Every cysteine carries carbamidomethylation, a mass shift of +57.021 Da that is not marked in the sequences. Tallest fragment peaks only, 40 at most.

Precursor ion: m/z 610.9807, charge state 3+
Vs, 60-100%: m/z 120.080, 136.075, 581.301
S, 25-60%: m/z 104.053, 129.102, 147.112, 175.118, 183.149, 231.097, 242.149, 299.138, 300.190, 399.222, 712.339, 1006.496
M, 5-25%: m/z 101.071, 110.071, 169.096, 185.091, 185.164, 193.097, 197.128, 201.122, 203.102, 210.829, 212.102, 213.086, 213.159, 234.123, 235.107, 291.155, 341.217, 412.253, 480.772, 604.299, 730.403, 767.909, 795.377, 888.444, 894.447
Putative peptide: IQVAPDPPMGIMPPPDR
Reliability: very strong
Monoisotopic mass: 1829.9168 Da | Precursor mass error: +1.9 ppm | Backbone bonds with an ion: 8 of 16 | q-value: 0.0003 | Protein match: Far upstream element-binding protein 3-like isoform X1 (LOC116290080, A0A6P8H924) | Residues: 145-161 | Observed mass: 1829.920 Da | Stretches of unproven order: I1-Q2, P5-D6, P7-G10, P13-D16
Peak labels:
101.071 → imm. Q
104.053 → imm. M
175.118 → y1
242.149 → b2
291.155 → y5^2
341.217 → b3
412.253 → b4
581.301 → y5
604.299 → y11^2
712.339 → y6
1006.496 → b10

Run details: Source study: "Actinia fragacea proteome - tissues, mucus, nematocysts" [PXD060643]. The sample is from Actinia fragacea. Sample details: extract: SDT buffer protein extract, trypsin digest. The protease here was trypsin. Which instrument? Q Exactive HF.